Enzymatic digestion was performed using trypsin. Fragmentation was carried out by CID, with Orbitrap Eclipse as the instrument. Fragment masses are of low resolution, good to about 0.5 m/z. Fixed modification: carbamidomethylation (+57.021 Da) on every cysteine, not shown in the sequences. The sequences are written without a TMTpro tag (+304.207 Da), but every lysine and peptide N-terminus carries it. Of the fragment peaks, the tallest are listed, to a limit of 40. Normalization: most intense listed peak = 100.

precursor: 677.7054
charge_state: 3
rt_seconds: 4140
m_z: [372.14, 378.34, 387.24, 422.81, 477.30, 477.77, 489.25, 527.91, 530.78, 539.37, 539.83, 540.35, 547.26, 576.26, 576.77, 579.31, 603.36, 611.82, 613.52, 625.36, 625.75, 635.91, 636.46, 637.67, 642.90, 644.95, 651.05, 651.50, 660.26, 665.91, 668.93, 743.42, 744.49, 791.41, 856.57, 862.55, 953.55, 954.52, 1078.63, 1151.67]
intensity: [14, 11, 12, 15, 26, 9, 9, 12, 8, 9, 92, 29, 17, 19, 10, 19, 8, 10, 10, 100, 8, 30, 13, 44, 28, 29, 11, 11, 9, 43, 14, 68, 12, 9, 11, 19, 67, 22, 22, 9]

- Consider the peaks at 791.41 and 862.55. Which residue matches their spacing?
  Gap 71.14: alanine (A), residue mass 71.04.

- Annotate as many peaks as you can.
  547.26 y5 | 743.42 y7 +PV | 856.57 y8 +L | 953.55 y9 +P | 477.30 y9^2+ | 527.91 y10^2+ +T | 603.36 b3 +ALN | 791.41 b5 +TS | 862.55 b6 +A | 1078.63 b8 +DT | 539.83 b8^2+ | 644.95 b10^2+ +PL | 1151.67 y11-H2O | 611.82 y12-H2O^2+ | 530.78 b8-H2O^2+ | 579.31 b9-H2O^2+ | 635.91 b10-H2O^2+ | 489.25 b2 or b7^2+ | 744.49 y7 isotope | 954.52 y9 isotope

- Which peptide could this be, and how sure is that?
  ALNTSADTPLPVGEVSR
Chance of being right: 0.99

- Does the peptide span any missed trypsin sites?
  None.

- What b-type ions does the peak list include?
  b3, b5, b6, b8 and b10.

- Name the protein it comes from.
  Exodeoxyribonuclease 7 large subunit (xseA, A0A291QFH6), residues 2 to 18.